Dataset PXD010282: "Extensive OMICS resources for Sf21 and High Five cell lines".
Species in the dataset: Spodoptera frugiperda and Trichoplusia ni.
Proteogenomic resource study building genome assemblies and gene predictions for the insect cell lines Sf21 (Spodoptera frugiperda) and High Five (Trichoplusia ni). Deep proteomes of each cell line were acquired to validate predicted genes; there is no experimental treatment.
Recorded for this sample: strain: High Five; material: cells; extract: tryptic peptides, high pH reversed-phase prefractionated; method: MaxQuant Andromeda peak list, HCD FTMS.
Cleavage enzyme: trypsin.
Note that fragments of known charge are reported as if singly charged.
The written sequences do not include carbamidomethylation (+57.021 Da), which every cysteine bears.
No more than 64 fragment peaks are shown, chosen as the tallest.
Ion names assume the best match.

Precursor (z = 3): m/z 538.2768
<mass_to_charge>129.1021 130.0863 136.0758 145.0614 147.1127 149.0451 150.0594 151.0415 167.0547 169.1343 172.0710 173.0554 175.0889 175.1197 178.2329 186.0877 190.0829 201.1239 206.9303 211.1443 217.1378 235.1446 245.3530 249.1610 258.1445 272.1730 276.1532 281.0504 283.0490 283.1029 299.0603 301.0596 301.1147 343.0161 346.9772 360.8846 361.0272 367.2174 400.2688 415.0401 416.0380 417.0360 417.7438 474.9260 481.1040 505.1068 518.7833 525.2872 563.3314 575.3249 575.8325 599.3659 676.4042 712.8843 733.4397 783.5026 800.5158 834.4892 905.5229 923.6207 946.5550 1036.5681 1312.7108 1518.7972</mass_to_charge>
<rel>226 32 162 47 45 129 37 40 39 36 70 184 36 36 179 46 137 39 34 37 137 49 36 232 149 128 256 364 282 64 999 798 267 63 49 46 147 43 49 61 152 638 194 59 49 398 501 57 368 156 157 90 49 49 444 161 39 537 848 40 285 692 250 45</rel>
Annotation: y1 at 175.1197, y2 at 272.1730, y3 at 400.2688, y4 at 563.3314, y5 at 676.4042, y6 at 733.4397, y6++ at 367.2174, y7 at 834.4892, y7++ at 417.7438, y8 at 905.5229, y9 at 1036.5681, y9++ at 518.7833, y10++ at 575.3249, y11 at 1312.7108, b2 at 173.0554, b3 at 301.1147, b3-H2O at 283.1029, a2 at 145.0614, internal-GQ at 186.0877, immonium Y at 136.0758
Best match: DGQYIMATGIYKPR
Estimated probability: 99%
Alternatives: none close
Calculated mass: 1611.8079 Da; Share of listed intensity explained: 42%; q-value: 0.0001; Order not shown by the fragments: D1-G2